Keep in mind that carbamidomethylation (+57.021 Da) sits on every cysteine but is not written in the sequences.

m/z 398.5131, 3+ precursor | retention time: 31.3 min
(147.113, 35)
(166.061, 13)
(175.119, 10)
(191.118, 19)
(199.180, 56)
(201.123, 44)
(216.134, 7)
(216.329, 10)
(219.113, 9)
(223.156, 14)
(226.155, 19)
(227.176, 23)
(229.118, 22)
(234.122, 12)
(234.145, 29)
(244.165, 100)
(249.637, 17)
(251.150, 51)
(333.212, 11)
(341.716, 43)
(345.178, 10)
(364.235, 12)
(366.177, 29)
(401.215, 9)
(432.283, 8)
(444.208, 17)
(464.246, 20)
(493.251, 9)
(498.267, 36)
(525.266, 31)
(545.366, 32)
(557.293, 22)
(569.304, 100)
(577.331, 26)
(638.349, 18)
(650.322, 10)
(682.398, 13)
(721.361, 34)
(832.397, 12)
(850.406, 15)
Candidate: DGNDLHMTYK, 0.60
Neutral mass: 1192.517 Da
Matched peaks: y1 (147.113)

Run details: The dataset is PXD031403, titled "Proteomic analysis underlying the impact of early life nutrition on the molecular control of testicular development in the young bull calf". Sample source (organism): Bos taurus. Testis tissue homogenized, digested with PreOmics iST kit; label-free DDA on Q Exactive HF-X with M-Class UPLC, C18 column, 85 min gradient. Sample conditions: material: testes parenchyma. The protease here was trypsin. Ions fragmented via HCD.